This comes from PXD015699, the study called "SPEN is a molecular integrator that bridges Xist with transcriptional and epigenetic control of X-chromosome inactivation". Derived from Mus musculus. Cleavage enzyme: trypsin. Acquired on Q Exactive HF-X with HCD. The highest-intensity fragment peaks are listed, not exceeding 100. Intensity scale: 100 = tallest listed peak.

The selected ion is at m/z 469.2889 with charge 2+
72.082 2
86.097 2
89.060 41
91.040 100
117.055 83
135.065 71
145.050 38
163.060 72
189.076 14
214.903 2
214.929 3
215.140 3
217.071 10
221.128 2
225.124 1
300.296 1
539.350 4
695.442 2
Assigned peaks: 539.350 is y5, 695.442 is y7, 225.124 is b2-H2O, 215.140 is a2, 72.082 is V immonium, 86.097 is L/I immonium
Likeliest peptide: ELGVGLALR[Label:13C(6)15N(4)] (0.60)